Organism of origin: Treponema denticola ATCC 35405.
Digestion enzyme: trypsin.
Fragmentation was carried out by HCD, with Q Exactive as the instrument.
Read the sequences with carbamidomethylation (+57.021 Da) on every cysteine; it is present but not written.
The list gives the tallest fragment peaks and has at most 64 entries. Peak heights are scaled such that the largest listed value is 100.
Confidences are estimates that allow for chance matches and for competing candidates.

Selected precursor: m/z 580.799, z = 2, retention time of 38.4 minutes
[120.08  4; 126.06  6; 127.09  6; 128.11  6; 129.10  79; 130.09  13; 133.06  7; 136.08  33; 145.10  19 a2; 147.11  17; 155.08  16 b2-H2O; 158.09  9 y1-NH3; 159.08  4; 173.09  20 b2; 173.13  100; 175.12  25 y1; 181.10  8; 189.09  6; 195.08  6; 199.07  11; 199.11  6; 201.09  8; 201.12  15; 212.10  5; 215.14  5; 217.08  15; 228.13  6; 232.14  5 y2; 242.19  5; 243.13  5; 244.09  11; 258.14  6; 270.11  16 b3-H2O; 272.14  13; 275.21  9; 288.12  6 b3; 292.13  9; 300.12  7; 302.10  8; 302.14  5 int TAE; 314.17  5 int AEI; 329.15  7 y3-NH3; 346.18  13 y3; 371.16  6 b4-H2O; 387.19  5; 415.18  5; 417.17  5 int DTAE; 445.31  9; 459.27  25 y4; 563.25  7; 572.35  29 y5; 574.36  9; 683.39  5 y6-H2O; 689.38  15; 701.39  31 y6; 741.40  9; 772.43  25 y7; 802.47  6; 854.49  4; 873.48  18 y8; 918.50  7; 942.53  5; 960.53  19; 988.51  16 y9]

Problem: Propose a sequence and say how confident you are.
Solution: ATDTAEIINGR
Assignment confidence: 99%
Probably mixed in: SIGTIDEGLKK (2+, m/z 580.83): 147.11: y1, 201.12: b2, 258.14: b3, 275.21: y2, 445.31: y4, 574.36: y5, 689.38: y6, 802.47: y7, 960.53: y9